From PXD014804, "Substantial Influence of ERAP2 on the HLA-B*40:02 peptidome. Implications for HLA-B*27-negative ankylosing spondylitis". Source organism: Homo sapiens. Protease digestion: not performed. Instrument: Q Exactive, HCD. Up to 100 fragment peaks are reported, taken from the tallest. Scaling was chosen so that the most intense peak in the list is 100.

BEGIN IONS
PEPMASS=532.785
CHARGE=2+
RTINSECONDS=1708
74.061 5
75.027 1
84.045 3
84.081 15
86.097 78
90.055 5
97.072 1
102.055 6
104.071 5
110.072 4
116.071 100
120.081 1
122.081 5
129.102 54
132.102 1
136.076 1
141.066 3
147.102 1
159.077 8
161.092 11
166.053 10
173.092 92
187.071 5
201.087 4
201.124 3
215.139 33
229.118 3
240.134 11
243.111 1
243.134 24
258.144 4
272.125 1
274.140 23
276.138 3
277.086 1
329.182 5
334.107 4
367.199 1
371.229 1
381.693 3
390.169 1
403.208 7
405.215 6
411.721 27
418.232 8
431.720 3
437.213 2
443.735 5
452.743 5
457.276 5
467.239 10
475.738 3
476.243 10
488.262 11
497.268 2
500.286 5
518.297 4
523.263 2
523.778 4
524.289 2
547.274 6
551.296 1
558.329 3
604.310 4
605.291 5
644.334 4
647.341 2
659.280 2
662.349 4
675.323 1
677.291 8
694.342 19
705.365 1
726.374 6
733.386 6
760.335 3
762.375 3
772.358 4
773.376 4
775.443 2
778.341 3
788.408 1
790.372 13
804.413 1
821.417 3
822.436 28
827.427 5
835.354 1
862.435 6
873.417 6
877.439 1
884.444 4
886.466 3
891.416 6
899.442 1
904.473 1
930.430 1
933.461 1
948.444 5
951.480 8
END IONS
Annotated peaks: [(90.055, "y1+ +A"), (161.092, "y2+ +A"), (418.232, "y4+ +KE"), (547.274, "y5+ +E"), (274.140, "y5++"), (694.342, "y6+ +F"), (822.436, "y7+ +K"), (411.721, "y7++"), (951.480, "y8+ +E"), (476.243, "y8++"), (243.134, "b2+ +IE"), (371.229, "b3+ +K"), (518.297, "b4+ +F"), (647.341, "b5+ +E"), (775.443, "b6+ +K"), (904.473, "b7+ +E"), (452.743, "b7++"), (488.262, "b8++ +A"), (272.125, "y3-H2O+"), (403.208, "y7-NH3++"), (933.461, "y8-H2O+"), (467.239, "y8-H2O++"), (500.286, "b4-H2O+"), (886.466, "b7-H2O+"), (443.735, "b7-H2O++"), (215.139, "a2+"), (523.778, "prec-H2O++"), (173.092, "internal EA-CO"), (201.087, "internal EA"), (240.134, "internal EK-H2O"), (258.144, "internal EK"), (329.182, "internal KEA"), (405.215, "internal EKF"), (84.045, "imm(E-H2O)"), (84.081, "imm(K-NH3)"), (86.097, "imm(L/I)"), (102.055, "imm(E)"), (120.081, "imm(F)")]
Assignment: IEKFEKEAA
Posterior probability: 99%
Close rivals: none
Modifications: none
Molecular formula: C48H77N11O16
Monoisotopic mass: 1063.5550 Da
Share of listed intensity explained: 57%
Precursor neutral mass: 1063.555 Da